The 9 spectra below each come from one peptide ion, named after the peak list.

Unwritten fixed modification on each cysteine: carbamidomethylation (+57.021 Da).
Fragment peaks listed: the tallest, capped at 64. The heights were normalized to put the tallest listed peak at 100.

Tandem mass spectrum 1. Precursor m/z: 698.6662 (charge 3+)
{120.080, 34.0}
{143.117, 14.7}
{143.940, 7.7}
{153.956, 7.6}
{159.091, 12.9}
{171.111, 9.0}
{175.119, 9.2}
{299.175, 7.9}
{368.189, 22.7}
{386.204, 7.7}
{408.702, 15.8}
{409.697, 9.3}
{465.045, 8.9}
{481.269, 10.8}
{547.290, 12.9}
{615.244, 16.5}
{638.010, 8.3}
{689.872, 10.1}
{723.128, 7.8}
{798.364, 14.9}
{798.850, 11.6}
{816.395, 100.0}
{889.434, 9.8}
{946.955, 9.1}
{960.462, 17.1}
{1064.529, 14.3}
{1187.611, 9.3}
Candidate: AVQSLPEGTM(ox)TFPGDVSWR (very likely)
Peak labels: 175.119: y1, 547.290: y4, 816.395: y7, 408.702: y7^2, 1064.529: y9, 798.364: y14^2, 171.111: b2, 299.175: b3, 386.204: b4, 368.189: b4-18, 481.269: b5-18, 143.117: a2, 120.080: imm F, 159.091: imm W

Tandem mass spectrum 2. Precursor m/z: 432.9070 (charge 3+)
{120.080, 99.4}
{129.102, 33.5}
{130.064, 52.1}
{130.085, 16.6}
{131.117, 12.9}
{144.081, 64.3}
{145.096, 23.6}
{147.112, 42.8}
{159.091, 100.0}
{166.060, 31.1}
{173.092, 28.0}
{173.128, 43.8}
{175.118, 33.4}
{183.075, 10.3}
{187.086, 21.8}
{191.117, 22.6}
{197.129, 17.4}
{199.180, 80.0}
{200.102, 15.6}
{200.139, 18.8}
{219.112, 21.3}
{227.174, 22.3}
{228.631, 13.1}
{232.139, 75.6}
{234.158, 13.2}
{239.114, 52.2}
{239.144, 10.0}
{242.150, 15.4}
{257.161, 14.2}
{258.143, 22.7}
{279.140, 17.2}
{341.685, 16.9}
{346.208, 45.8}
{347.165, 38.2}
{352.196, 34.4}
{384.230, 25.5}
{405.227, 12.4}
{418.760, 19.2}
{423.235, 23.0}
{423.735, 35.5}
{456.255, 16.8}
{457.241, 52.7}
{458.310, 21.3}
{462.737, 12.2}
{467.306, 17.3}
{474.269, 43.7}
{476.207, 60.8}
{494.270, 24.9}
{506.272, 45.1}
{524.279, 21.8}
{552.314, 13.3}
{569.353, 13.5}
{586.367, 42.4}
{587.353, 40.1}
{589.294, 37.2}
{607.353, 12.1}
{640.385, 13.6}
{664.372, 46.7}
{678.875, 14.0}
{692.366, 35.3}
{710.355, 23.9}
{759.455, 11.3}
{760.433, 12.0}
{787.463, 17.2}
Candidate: THLATWLQAQK (near certain)
Peak labels: 147.112: y1, 346.208: y3, 474.269: y4, 587.353: y5, 239.114: b2, 352.196: b3, 423.235: b4, 524.279: b5, 710.355: b6, 129.102: y1-18, 130.085: y1-17, 257.161: y2-18, 258.143: y2-17, 456.255: y4-18, 457.241: y4-17, 405.227: b4-18, 506.272: b5-18, 159.091: imm W

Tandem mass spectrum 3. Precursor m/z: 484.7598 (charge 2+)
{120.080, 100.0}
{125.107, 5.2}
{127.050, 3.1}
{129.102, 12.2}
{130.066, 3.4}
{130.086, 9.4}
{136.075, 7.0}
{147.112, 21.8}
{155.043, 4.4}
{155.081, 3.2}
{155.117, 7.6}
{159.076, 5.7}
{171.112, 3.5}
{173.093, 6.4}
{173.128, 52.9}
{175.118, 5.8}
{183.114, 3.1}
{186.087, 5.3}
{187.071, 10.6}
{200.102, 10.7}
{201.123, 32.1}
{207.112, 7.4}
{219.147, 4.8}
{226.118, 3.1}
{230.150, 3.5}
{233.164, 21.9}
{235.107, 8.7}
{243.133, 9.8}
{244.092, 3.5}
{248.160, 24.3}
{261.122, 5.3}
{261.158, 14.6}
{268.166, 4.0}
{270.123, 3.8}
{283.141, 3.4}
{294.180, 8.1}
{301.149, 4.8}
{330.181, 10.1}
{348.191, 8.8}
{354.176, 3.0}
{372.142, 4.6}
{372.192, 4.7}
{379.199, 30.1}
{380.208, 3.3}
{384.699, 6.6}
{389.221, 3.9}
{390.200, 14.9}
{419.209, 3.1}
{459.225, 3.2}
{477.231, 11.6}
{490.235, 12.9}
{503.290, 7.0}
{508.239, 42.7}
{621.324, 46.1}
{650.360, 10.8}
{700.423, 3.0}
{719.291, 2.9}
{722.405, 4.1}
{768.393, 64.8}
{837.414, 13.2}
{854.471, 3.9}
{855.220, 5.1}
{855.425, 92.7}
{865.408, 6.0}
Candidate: LSFIEMTK (near certain)
Peak labels: 147.112: y1, 248.160: y2, 379.199: y3, 508.239: y4, 621.324: y5, 768.393: y6, 384.699: y6^2, 855.425: y7, 201.123: b2, 348.191: b3, 129.102: y1-18, 130.086: y1-17, 230.150: y2-18, 490.235: y4-18, 837.414: y7-18, 419.209: y7-18^2, 183.114: b2-18, 330.181: b3-18, 173.128: a2, 207.112: int SF-28, 233.164: int FI-28, 235.107: int SF, 243.133: int IE, 261.158: int FI, 372.192: int FIE-18, 390.200: int FIE, 477.231: int SFIE, 120.080: imm F

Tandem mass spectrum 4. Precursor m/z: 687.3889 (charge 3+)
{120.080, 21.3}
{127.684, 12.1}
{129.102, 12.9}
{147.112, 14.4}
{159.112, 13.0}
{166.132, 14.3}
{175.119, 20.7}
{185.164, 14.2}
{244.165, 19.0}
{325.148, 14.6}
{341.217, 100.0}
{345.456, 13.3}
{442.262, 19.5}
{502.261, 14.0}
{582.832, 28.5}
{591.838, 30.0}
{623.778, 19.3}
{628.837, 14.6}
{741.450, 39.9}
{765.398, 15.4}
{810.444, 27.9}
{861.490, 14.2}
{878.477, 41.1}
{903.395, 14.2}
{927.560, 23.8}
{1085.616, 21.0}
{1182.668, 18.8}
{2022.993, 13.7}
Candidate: KFTPFGSLPGTSVSVLTPPK (very likely)
Peak labels: 147.112: y1, 244.165: y2, 341.217: y3, 442.262: y4, 741.450: y7, 927.560: y9, 1085.616: y11, 1182.668: y12, 591.838: y12^2, 765.398: b7, 878.477: b8, 129.102: y1-18, 582.832: y12-18^2, 502.261: int PFGSL, 120.080: imm F

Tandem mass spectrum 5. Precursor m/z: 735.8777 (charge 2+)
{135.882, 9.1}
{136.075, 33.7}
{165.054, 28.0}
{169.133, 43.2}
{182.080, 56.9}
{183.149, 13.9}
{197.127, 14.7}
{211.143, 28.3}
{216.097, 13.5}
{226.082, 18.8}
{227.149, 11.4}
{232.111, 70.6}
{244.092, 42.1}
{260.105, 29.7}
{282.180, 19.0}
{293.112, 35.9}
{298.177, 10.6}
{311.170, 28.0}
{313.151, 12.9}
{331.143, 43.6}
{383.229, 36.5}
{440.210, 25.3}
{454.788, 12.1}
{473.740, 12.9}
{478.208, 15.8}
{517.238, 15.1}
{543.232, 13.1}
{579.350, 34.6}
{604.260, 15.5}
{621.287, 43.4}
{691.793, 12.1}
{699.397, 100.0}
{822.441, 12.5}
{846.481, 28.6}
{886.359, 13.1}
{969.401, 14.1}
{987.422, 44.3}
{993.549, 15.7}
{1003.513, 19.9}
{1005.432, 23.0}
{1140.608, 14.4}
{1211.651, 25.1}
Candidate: CVAFFFPPATVSK (very likely)
Peak labels: 699.397: y7, 846.481: y8, 993.549: y9, 1140.608: y10, 1211.651: y11, 260.105: b2, 331.143: b3, 478.208: b4, 232.111: a2

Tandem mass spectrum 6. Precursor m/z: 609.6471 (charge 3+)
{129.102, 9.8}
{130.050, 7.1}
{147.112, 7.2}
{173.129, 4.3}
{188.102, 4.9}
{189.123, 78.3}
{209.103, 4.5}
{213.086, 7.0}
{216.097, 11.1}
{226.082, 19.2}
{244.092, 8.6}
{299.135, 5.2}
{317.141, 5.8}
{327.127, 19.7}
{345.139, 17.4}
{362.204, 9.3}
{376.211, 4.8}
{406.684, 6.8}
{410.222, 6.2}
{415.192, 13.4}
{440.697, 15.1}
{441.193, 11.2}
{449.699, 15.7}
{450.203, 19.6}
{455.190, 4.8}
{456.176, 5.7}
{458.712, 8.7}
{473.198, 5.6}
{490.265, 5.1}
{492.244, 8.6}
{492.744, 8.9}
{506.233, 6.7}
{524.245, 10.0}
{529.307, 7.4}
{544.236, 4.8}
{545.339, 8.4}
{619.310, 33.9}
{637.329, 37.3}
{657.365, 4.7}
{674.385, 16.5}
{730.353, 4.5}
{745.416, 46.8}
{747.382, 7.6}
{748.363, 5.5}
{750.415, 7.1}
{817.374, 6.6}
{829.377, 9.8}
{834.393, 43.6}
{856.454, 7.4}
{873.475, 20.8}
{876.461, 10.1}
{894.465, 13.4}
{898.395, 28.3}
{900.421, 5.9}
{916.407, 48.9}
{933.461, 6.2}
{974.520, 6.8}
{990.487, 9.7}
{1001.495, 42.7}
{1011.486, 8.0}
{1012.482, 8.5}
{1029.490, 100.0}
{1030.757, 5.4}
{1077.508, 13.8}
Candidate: HAVESLLSGVSQEQSQK (near certain)
Peak labels: 147.112: y1, 362.204: y3, 490.265: y4, 619.310: y5, 834.393: y7, 933.461: y8, 990.487: y9, 1077.508: y10, 209.103: b2, 524.245: b5, 637.329: b6, 750.415: b7, 894.465: b9, 129.102: y1-18, 817.374: y7-17, 506.233: b5-18, 410.222: b8-18^2, 876.461: b9-18, 327.127: int SQE-18, 345.139: int SQE, 473.198: int SQEQ

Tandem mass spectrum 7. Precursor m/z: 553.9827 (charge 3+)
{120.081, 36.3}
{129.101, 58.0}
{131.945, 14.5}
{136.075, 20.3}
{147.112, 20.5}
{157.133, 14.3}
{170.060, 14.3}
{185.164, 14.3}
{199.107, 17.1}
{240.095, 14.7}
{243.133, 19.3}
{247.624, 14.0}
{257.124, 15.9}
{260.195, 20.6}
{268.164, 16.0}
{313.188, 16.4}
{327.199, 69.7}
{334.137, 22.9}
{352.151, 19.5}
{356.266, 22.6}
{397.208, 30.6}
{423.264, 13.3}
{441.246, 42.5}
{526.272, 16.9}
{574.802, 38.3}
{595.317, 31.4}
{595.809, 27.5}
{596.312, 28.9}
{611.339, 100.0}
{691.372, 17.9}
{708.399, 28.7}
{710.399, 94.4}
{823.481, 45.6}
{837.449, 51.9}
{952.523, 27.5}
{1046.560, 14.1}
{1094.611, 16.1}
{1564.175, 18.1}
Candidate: LAQQPGLELVSTYIK (near certain)
Peak labels: 147.112: y1, 260.195: y2, 423.264: y3, 611.339: y5, 710.399: y6, 823.481: y7, 952.523: y8, 313.188: b3, 441.246: b4, 595.317: b6, 708.399: b7, 837.449: b8, 129.101: y1-18, 691.372: b7-17, 157.133: a2, 243.133: int LE, 257.124: int QQ, 268.164: int PGL, 334.137: int STY-18, 352.151: int STY, 397.208: int PGLE, 136.075: imm Y

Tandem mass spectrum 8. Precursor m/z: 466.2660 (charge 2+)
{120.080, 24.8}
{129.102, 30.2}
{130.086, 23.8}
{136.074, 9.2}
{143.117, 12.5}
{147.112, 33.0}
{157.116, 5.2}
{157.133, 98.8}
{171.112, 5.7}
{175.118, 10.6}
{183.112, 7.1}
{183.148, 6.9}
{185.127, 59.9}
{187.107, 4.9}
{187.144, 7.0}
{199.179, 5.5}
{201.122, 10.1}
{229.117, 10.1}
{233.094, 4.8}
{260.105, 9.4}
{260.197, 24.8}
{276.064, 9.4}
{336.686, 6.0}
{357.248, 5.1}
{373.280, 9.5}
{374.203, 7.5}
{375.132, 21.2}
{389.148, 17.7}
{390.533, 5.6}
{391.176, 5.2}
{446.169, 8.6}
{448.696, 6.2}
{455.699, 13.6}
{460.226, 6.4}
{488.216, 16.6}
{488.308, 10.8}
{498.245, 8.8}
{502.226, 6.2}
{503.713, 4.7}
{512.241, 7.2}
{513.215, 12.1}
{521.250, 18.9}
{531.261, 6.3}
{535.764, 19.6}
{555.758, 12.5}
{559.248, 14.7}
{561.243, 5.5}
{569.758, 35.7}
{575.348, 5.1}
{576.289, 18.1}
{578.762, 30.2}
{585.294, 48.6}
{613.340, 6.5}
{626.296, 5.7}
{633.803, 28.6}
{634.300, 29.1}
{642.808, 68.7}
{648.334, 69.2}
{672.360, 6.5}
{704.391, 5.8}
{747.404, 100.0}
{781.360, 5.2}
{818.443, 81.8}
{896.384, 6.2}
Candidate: LAVCDIIK (near certain)
Peak labels: 147.112: y1, 260.197: y2, 373.280: y3, 488.308: y4, 648.334: y5, 747.404: y6, 374.203: y6^2, 818.443: y7, 185.127: b2, 559.248: b5, 129.102: y1-18, 130.086: y1-17, 157.133: a2, 531.261: a5, 143.117: int AV-28, 171.112: int AV, 201.122: int DI-28, 229.117: int DI, 260.105: int VC, 276.064: int CD, 375.132: int VCD, 389.148: int CDI, 446.169: int AVCD, 488.216: int VCDI

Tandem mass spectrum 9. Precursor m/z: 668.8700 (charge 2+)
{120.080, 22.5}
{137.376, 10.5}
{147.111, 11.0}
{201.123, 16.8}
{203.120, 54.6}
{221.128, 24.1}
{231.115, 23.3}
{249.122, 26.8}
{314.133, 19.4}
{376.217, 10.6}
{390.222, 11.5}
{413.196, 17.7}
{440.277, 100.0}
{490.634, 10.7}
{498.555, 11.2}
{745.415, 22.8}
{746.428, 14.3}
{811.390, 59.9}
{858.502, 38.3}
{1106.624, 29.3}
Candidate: MVTFLQQISAAK (very likely)
Peak labels: 147.111: y1, 376.217: y4, 745.415: y7, 858.502: y8, 1106.624: y10, 231.115: b2, 201.123: y2-17, 203.120: a2, 221.128: int TF-28, 249.122: int TF, 120.080: imm F

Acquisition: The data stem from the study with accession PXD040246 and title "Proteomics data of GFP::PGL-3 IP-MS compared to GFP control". The biological material was derived from Caenorhabditis elegans. Recorded for this sample: material: embryos; treatment: heat stress (26 °C); extract: GFP-Trap immunoprecipitation. For digestion, trypsin was used. The peptide ions were fragmented by HCD; the mass spectrometer was Orbitrap Exploris 480.